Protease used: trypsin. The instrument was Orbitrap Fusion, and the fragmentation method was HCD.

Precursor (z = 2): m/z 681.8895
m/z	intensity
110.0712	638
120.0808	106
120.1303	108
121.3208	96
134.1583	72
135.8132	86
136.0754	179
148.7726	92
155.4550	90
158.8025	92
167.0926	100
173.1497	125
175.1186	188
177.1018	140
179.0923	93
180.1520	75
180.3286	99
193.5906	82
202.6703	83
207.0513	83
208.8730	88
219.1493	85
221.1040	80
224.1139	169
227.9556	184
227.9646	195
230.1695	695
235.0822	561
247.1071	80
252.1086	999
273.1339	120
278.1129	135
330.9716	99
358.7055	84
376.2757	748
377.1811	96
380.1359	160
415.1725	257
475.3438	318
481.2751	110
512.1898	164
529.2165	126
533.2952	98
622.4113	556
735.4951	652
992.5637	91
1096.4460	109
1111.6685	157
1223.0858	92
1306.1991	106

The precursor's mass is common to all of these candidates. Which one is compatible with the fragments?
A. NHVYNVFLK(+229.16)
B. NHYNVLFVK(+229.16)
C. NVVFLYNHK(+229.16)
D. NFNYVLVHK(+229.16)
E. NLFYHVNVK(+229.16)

Final answer: B, NHYNVLFVK(+229.16). Matching b and y ions: 4 for A, 8 for B, 1 for C, 1 for D and 2 for E.

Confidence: very high
Peak assignments:
- immonium H, 110.0712
- immonium F, 120.0808
- immonium Y, 136.0754
- a2, 224.1139
- whole tag, 230.1695
- b2-17, 235.0822
- b2, 252.1086
- YN internal, 278.1129
- y1, 376.2757
- YNV internal, 377.1811
- b3, 415.1725
- y2, 475.3438
- b4-17, 512.1898
- b4, 529.2165
- y3, 622.4113
- y4, 735.4951
- y7, 1111.6685